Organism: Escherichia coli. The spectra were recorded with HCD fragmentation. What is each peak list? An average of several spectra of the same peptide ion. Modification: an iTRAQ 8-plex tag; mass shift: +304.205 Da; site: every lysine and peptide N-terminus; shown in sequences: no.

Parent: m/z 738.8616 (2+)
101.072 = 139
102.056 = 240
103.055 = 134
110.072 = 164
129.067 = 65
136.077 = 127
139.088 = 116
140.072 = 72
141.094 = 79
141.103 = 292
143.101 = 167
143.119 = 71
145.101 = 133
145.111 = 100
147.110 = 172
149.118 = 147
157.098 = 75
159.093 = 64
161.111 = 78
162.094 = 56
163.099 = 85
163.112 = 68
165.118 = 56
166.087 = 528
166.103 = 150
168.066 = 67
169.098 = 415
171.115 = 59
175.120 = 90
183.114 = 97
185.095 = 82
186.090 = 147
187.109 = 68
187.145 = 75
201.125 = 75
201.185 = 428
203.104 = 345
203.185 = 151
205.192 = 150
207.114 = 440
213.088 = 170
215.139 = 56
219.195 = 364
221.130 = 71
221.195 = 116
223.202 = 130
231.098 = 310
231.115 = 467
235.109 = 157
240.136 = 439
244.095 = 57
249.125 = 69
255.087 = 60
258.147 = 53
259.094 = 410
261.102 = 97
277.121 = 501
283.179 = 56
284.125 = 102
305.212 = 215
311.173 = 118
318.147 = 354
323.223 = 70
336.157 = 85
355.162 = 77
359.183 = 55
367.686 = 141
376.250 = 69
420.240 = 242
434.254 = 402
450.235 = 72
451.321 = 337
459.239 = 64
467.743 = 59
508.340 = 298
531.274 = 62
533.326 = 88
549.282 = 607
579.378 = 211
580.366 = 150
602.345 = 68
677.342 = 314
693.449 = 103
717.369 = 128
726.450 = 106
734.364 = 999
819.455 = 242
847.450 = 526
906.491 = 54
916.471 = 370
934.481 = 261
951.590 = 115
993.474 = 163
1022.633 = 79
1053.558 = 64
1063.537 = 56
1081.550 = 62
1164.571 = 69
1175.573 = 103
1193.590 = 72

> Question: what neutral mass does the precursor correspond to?
Applying (m/z − 1.00728) × 2 yields 1475.709 Da.

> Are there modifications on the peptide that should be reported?
No, there is none to report.

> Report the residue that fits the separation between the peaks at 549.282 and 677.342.
gap=128.060; residue=glutamine (Q); residue mass=128.059

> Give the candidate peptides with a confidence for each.
EDQGISFTEF
Probability correct: 99%
Next best: none in contention

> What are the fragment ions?
166.087 = y1, 434.254 = b1, 549.282 = b2, 677.342 = b3, 734.364 = b4, 847.450 = b5, 934.481 = b6, 1081.550 = b7, 277.121 = y2-H2O, 531.274 = b2-H2O, 916.471 = b6-H2O, 1063.537 = b7-H2O, 819.455 = a5, 906.491 = a6, 1053.558 = a7, 240.136 = int(GIS-H2O), 258.147 = int(GIS), 318.147 = int(SFT-H2O), 336.157 = int(SFT), 101.072 = imm(Q), 102.056 = imm(E), 305.212 = tag ion

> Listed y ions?
y1.

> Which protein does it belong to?
Tyrosine--tRNA ligase (tyrS, P0AGJ9), residues 164 to 173.

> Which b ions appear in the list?
b1, b2, b3, b4, b5, b6 and b7.